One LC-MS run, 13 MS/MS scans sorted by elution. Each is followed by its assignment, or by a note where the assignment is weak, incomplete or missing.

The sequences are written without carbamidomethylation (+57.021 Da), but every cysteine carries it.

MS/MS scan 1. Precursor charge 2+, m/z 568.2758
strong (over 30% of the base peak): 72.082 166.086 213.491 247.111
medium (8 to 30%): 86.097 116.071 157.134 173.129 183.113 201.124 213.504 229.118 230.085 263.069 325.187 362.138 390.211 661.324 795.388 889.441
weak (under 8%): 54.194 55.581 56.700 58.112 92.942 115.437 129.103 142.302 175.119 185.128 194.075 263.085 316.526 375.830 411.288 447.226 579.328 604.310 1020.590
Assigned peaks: 247.111 -> b2, 72.082 -> Imm-V, 362.138 -> b3, 661.324 -> y6, 86.097 -> Imm-L/I, 889.441 -> y8, 183.113 -> b2-CH4SO, 175.119 -> y1, 604.310 -> y5
Sequence: VM[Oxidation]DLGSNVER
Confidence in the match: 99%
Formula: C45H78N14O18S
Monoisotopic mass: 1134.5339 Da
From protein: 6-phosphogluconate dehydrogenase NADP-binding domain-containing protein (CNAG_01492, J9VTW1)
Species: Cryptococcus neoformans
Precursor neutral mass: 1134.537 Da

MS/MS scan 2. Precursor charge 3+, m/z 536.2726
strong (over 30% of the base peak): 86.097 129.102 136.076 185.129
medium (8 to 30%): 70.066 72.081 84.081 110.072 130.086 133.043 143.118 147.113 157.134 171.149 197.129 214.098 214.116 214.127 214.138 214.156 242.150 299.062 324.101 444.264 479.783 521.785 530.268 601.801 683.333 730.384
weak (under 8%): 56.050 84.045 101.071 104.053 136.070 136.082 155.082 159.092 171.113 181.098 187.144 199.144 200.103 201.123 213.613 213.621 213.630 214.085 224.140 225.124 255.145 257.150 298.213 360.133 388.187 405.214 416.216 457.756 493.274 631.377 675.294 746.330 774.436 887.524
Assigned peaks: 86.097 -> Imm-L/I, 136.076 -> Imm-Y, 129.102 -> y1-H2O, 185.129 -> AI internal, 214.156 -> a2, 147.113 -> y1, 601.801 -> y12++, 521.785 -> y11++, 157.134 -> AI-CO internal, 70.066 -> Imm-P, 530.268 -> parent-H2O+++, 133.043 -> Imm-C(cam), 683.333 -> y13++, 84.081 -> Imm-K-NH3, 730.384 -> y7, 242.150 -> b2, 143.118 -> IG-CO internal, 324.101 -> YC internal, 130.086 -> y1-NH3, 405.214 -> b3, 224.140 -> b2-H2O, 101.071 -> a1, 746.330 -> b7-H2O, 155.082 -> PG internal, 493.274 -> y10++, 388.187 -> b3-NH3, 225.124 -> b2-NH3, 675.294 -> b6-H2O, 84.045 -> Imm-Q-NH3, 171.113 -> IG internal, 416.216 -> y4, 200.103 -> GAA internal, 360.133 -> CGAA internal, 457.756 -> y9++
Sequence: QLYCGAAIGTRPGDK
Confidence in the match: 99%
Formula: C68H111N21O22S
Monoisotopic mass: 1605.7933 Da
From protein: Inosine-5'-monophosphate dehydrogenase (CNAG_00441, J9VET5)
Species: Cryptococcus neoformans
Precursor neutral mass: 1605.796 Da

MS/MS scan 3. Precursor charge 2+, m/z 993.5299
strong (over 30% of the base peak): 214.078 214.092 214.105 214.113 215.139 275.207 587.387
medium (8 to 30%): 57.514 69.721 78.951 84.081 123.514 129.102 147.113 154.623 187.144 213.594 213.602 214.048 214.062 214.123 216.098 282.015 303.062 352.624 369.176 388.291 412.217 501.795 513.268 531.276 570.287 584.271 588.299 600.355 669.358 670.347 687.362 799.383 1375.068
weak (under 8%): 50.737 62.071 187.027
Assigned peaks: 275.207 -> y2, 587.387 -> y5, 215.139 -> b2, 531.276 -> b5, 129.102 -> y1-H2O, 669.358 -> b7-H2O, 187.144 -> a2, 799.383 -> b8-NH3, 588.299 -> b6, 412.217 -> b4-H2O, 147.113 -> y1, 570.287 -> b6-H2O, 388.291 -> y3, 513.268 -> b5-H2O, 584.271 -> PGTNVD internal, 687.362 -> b7, 84.081 -> Imm-K-NH3
Sequence: TITNTGVEPGTNVDQAIKK
Confidence in the match: 90%
Formula: C84H144N24O31
Monoisotopic mass: 1985.0429 Da
From protein: GST N-terminal domain-containing protein (CNAG_00139, J9VG04)
Species: Cryptococcus neoformans
Precursor neutral mass: 1985.045 Da

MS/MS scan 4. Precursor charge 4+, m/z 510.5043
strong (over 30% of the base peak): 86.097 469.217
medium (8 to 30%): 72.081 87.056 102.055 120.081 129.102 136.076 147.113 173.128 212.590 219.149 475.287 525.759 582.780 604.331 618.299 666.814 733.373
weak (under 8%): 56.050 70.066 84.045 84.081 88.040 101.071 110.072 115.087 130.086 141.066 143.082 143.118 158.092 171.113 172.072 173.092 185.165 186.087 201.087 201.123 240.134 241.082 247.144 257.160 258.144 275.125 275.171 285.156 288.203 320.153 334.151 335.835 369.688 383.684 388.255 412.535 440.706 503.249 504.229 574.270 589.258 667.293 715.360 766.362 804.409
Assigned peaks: 86.097 -> Imm-L/I, 469.217 -> b8++, 72.081 -> Imm-V, 87.056 -> Imm-N, 102.055 -> Imm-E, 173.128 -> SL-CO internal, 582.780 -> b10++, 136.076 -> Imm-Y, 733.373 -> y6, 129.102 -> y1-H2O, 604.331 -> y5, 147.113 -> y1, 475.287 -> y4, 618.299 -> b11++, 525.759 -> b9++, 84.045 -> Imm-E-H2O, 440.706 -> b7++, 275.171 -> y2, 186.087 -> NA internal, 201.123 -> SL internal, 804.409 -> y7, 158.092 -> NA-CO internal, 275.125 -> b2, 201.087 -> AE internal, 258.144 -> y2-NH3, 412.535 -> b11+++, 130.086 -> y1-NH3, 334.151 -> b5++, 110.072 -> Imm-H, 172.072 -> NG internal, 257.160 -> y2-H2O, 84.081 -> Imm-K-NH3, 285.156 -> NGL internal, 101.071 -> Imm-Q, 143.118 -> GL-CO internal, 383.684 -> b6++, 667.293 -> b5, 574.270 -> b10-NH3++, 388.255 -> y3, 173.092 -> AE-CO internal, 143.082 -> AA internal, 504.229 -> b4, 715.360 -> y6-H2O, 766.362 -> b6, 171.113 -> GL internal, 115.087 -> AA-CO internal
Sequence: HHQTYVNGLNAAEESLQK
Confidence in the match: 99%
Formula: C87H135N27O30
Monoisotopic mass: 2037.9868 Da
From protein: Superoxide dismutase [Mn], mitochondrial (SOD2, J9VWW9)
Species: Cryptococcus neoformans
Precursor neutral mass: 2037.988 Da

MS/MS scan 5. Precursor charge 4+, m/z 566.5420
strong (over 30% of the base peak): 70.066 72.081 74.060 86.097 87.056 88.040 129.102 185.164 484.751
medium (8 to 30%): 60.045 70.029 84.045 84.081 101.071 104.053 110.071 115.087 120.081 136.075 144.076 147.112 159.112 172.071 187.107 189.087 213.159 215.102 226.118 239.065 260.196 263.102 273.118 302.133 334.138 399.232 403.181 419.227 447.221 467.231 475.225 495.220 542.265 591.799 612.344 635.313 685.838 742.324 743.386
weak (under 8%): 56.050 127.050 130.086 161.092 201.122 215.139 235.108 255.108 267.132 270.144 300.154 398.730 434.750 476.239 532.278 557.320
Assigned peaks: 86.097 -> Imm-L/I, 484.751 -> y8++, 72.081 -> Imm-V, 87.056 -> a1, 88.040 -> Imm-D, 70.066 -> Imm-P, 185.164 -> VI-CO internal, 74.060 -> y1++, 129.102 -> y1-H2O, 147.112 -> y1, 226.118 -> PQ internal, 172.071 -> b2, 403.181 -> TSVD internal, 213.159 -> VI internal, 302.133 -> SVD internal, 542.265 -> y9++, 612.344 -> y5, 144.076 -> a2, 685.838 -> y12++, 743.386 -> y6, 84.081 -> Imm-K-NH3, 187.107 -> SV internal, 159.112 -> SV-CO internal, 189.087 -> TS internal, 635.313 -> y11++, 84.045 -> Imm-Q-NH3, 104.053 -> Imm-M, 260.196 -> y2, 60.045 -> Imm-S, 110.071 -> Imm-H, 101.071 -> Imm-Q, 273.118 -> b3, 215.102 -> VD internal, 591.799 -> y10++, 130.086 -> y1-NH3, 255.108 -> b3-H2O, 476.239 -> y8-NH3++, 215.139 -> TI internal, 161.092 -> TS-CO internal, 532.278 -> b11-H2O++, 201.122 -> TV internal
Sequence: NGTVIHGTITSVDPQMNTHLK
Confidence in the match: 99%
Formula: C96H159N29O32S
Monoisotopic mass: 2262.1427 Da
From protein: Small nuclear ribonucleoprotein Sm D1 (CNAG_06779, J9VI08)
Species: Cryptococcus neoformans
Precursor neutral mass: 2262.139 Da

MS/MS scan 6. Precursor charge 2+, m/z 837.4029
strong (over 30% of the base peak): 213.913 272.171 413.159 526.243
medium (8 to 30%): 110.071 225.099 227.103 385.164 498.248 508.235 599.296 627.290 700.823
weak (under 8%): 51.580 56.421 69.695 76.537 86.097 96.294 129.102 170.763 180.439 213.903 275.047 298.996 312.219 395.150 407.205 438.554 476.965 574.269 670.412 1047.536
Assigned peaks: 526.243 -> b5, 413.159 -> b4, 272.171 -> y2, 498.248 -> a5, 385.164 -> a4, 627.290 -> b6, 110.071 -> Imm-H, 225.099 -> SH internal, 599.296 -> a6, 508.235 -> b5-H2O, 395.150 -> b4-H2O, 86.097 -> Imm-L/I
Sequence: GMSHITGGGFTENIPR
Confidence in the match: 90%
Formula: C71H112N22O23S
Monoisotopic mass: 1672.7991 Da
From protein: Bifunctional purine biosynthetic protein ADE5,7 (ADE57, J9VYP5)
Species: Cryptococcus neoformans
Precursor neutral mass: 1672.791 Da

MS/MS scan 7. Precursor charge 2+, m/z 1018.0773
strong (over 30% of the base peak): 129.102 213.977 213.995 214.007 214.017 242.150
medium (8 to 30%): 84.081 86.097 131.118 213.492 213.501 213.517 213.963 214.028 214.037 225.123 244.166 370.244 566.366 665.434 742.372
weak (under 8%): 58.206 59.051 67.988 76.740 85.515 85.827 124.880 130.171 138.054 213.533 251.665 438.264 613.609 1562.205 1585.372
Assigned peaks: 242.150 -> b2, 129.102 -> y1-H2O, 244.166 -> y2, 370.244 -> b3, 86.097 -> Imm-L/I, 225.123 -> b2-NH3, 566.366 -> b5, 742.372 -> y8, 665.434 -> b6, 84.081 -> Imm-K-NH3
Sequence: LQKPVVVVTITDGSPAGEPK
Confidence in the match: 90%
Formula: C91H155N23O29
Monoisotopic mass: 2034.1361 Da
From protein: VWFA domain-containing protein (CNAG_02585, J9VI43)
Species: Cryptococcus neoformans
Precursor neutral mass: 2034.140 Da

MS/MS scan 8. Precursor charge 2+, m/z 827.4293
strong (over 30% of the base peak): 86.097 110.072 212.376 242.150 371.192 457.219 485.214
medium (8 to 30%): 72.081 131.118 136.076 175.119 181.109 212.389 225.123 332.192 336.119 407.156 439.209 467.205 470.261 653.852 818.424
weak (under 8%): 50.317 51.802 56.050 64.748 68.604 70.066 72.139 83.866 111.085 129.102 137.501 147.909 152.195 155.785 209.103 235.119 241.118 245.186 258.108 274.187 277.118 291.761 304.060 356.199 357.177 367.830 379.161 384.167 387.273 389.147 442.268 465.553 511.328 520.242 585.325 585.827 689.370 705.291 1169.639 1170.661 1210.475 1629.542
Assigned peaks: 485.214 -> b4, 86.097 -> Imm-L/I, 110.072 -> Imm-H, 457.219 -> a4, 175.119 -> y1, 467.205 -> b4-H2O, 818.424 -> parent-H2O++, 653.852 -> y11++, 181.109 -> AH-CO internal, 72.081 -> Imm-V, 235.119 -> HP internal, 209.103 -> AH internal, 274.187 -> y2, 1169.639 -> y10, 387.273 -> y3, 585.827 -> y10++ isotope, 277.118 -> b2, 585.325 -> y10++, 70.066 -> Imm-P, 689.370 -> y12++
Sequence: EFAHPWGQNSIIVR
Confidence in the match: 90%
Formula: C76H112N22O20
Monoisotopic mass: 1652.8423 Da
From protein: Peptide hydrolase (CNAG_04269, J9VWM8)
Species: Cryptococcus neoformans
Precursor neutral mass: 1652.844 Da

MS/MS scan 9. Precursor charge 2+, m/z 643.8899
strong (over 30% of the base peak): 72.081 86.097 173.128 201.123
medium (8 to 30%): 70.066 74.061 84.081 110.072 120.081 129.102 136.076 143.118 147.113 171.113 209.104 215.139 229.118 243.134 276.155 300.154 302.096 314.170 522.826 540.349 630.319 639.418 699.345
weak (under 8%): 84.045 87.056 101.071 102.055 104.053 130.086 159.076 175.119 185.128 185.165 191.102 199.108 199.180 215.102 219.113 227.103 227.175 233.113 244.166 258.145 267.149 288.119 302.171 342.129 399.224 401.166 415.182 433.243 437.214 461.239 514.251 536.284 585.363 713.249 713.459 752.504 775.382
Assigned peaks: 72.081 -> Imm-V, 86.097 -> Imm-L/I, 201.123 -> VE-CO internal, 129.102 -> y1-H2O, 70.066 -> Imm-P, 147.113 -> y1, 243.134 -> b2, 229.118 -> VE internal, 120.081 -> Imm-F, 215.139 -> a2, 522.826 -> y9++, 314.170 -> b3, 276.155 -> y2, 84.081 -> Imm-K-NH3, 585.363 -> y5, 713.459 -> y6, 102.055 -> Imm-E, 258.145 -> y2-H2O, 461.239 -> b4, 219.113 -> AF internal, 130.086 -> y1-NH3, 433.243 -> a4, 84.045 -> Imm-E-H2O
Sequence: LEAFLKPLVEK
Confidence in the match: 99%
Formula: C62H103N13O16
Monoisotopic mass: 1285.7646 Da
From protein: Delta-aminolevulinic acid dehydratase (CNAG_00345, J9VIS9)
Species: Cryptococcus neoformans
Precursor neutral mass: 1285.765 Da

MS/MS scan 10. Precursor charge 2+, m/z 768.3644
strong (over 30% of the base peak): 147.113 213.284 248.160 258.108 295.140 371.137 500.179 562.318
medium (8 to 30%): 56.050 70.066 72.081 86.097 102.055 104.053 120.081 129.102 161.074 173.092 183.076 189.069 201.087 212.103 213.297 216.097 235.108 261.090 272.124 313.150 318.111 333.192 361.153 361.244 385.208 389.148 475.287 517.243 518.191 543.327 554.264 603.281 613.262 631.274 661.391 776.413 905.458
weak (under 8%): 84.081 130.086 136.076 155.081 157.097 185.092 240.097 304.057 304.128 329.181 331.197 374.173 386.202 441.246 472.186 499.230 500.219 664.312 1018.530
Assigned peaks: 258.108 -> b3, 500.179 -> b5-H2O, 371.137 -> b4-H2O, 562.318 -> y5, 248.160 -> y2, 147.113 -> y1, 318.111 -> GME internal, 86.097 -> Imm-L/I, 518.191 -> b5, 389.148 -> b4, 201.087 -> b2, 173.092 -> a2, 189.069 -> GM internal, 183.076 -> b2-H2O, 475.287 -> y4, 361.153 -> a4, 776.413 -> y7, 905.458 -> y8, 361.244 -> y3, 261.090 -> ME internal, 613.262 -> b6-H2O, 661.391 -> y6, 631.274 -> b6, 129.102 -> y1-H2O, 72.081 -> Imm-V, 104.053 -> Imm-M, 161.074 -> GM-CO internal, 102.055 -> a1, 603.281 -> a6, 240.097 -> b3-H2O, 329.181 -> NIT internal, 84.081 -> Imm-K-NH3, 130.086 -> y1-NH3, 374.173 -> MEI internal
Sequence: EAGMEIEDVSNITK
Confidence in the match: 99%
Formula: C63H106N16O26S
Monoisotopic mass: 1534.7185 Da
From protein: Bifunctional purine biosynthesis protein ADE16 (ADE16, J9VJP1)
Species: Cryptococcus neoformans
Precursor neutral mass: 1534.714 Da

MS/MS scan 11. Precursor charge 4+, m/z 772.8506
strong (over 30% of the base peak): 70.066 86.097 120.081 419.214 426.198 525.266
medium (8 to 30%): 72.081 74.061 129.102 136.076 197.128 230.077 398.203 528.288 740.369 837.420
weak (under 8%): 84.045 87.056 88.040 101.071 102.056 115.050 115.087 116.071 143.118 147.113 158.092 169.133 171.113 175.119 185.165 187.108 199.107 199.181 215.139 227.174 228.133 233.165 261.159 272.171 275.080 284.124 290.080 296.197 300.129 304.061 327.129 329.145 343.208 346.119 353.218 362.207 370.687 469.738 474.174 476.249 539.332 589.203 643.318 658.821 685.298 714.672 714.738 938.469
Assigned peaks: 419.214 -> y8++, 86.097 -> Imm-L/I, 525.266 -> b6, 120.081 -> Imm-F, 70.066 -> Imm-P, 426.198 -> b5, 837.420 -> y8, 72.081 -> Imm-V, 136.076 -> Imm-Y, 74.061 -> Imm-T, 230.077 -> b3, 398.203 -> a5, 197.128 -> PV internal, 740.369 -> y7, 528.288 -> y5, 169.133 -> PV-CO internal, 327.129 -> b4, 469.738 -> y9++, 101.071 -> Imm-Q, 296.197 -> PVV internal, 87.056 -> a2, 685.298 -> b7, 171.113 -> TP-CO internal, 272.171 -> y2, 474.174 -> CNAQ internal, 215.139 -> LT internal, 370.687 -> y7++, 938.469 -> y9, 199.107 -> TP internal, 84.045 -> Imm-Q-NH3, 261.159 -> FL internal, 300.129 -> NNA internal, 343.208 -> y3, 88.040 -> Imm-D, 275.080 -> CN internal, 233.165 -> FL-CO internal, 362.207 -> FLT internal, 175.119 -> y1, 476.249 -> NFLT internal, 115.050 -> b2, 643.318 -> y6, 346.119 -> CNA internal, 158.092 -> y1-NH3
Sequence: GGDPVVCNAQDGSGYNNANFLTPPDGQAPR
Confidence in the match: 90%
Formula: C129H194N40O47S
Monoisotopic mass: 3087.3741 Da
From protein: Extracellular metalloproteinase (CNAG_04735, J9VXZ9)
Species: Cryptococcus neoformans
Precursor neutral mass: 3087.373 Da

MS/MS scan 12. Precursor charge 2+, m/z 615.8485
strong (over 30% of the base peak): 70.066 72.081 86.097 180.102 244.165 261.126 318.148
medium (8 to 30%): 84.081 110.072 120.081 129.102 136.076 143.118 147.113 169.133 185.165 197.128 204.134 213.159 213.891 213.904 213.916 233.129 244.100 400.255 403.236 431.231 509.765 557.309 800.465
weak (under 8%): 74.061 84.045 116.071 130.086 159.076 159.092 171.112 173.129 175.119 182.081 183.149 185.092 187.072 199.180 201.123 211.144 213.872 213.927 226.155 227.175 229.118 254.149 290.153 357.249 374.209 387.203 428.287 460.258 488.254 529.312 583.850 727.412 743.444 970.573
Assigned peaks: 86.097 -> Imm-L/I, 244.165 -> y2, 70.066 -> Imm-P, 261.126 -> b2, 318.148 -> b3, 120.081 -> Imm-F, 403.236 -> a4, 129.102 -> y1-H2O, 800.465 -> y8, 197.128 -> b2-CH4SO, 431.231 -> b4, 147.113 -> y1, 233.129 -> a2, 143.118 -> GI-CO internal, 84.081 -> Imm-K-NH3, 743.444 -> y7, 226.155 -> y2-H2O, 970.573 -> y10, 171.112 -> GI internal, 254.149 -> b3-CH4SO, 130.086 -> y1-NH3, 583.850 -> parent-CH4SO++, 290.153 -> a3, 211.144 -> IP internal, 357.249 -> y3, 428.287 -> y4, 460.258 -> a5, 387.203 -> PAFA internal, 488.254 -> b5, 183.149 -> IP-CO internal
Sequence: LM[Oxidation]GIGPAFAIPK
Confidence in the match: 99%
Formula: C58H95N13O14S
Monoisotopic mass: 1229.6842 Da
From protein: Acetyl-CoA acyltransferase (CNAG_00490, J9VGX6)
Species: Cryptococcus neoformans
Precursor neutral mass: 1229.682 Da

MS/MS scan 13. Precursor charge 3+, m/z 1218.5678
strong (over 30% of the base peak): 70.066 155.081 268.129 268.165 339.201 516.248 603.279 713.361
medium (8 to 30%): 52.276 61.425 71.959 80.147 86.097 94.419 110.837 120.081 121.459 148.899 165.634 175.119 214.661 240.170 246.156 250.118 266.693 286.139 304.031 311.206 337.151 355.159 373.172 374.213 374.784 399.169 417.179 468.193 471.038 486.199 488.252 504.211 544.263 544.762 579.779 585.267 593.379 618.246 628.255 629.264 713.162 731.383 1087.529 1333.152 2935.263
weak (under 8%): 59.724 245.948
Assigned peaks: 339.201 -> PGIA internal, 516.248 -> PSTMV internal, 713.361 -> y14++, 268.129 -> PST-H2O internal, 268.165 -> PGI internal, 70.066 -> Imm-P, 417.179 -> PSTM internal, 731.383 -> y6, 120.081 -> Imm-F, 246.156 -> y2, 86.097 -> Imm-L/I, 544.762 -> y10++ isotope, 374.213 -> y3, 544.263 -> y10++, 175.119 -> y1, 1087.529 -> y10, 286.139 -> PST internal, 579.779 -> y11++, 504.211 -> PENY internal, 618.246 -> b5, 373.172 -> SPST internal
Sequence: NPENYFSDIEQAAFSPSTMVPGIAPSGDPM[Oxidation]LQAR
Confidence in the match: 60%
Precursor neutral mass: 3652.682 Da

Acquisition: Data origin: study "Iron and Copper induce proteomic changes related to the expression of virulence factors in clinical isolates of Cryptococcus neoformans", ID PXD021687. Source species: Cryptococcus neoformans VNI. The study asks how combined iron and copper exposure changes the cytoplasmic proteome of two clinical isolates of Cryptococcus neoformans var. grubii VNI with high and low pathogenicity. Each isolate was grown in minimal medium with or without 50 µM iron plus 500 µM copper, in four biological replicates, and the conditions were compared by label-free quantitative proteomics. Cells were broken by bead beating in lysis buffer and the cytoplasmic extract was cleaned on a concentrator gel. Proteins were reduced, alkylated and digested in-gel with trypsin. Label-free nanoLC-MS/MS was run on an EASY-nLC1000 with a Q Exactive HF. Sample conditions: strain: clinical isolate 2807 (VNI); material: cytoplasmic protein extract of yeast cells; medium: minimal medium. The protease used was trypsin. These spectra were measured on Q Exactive HF.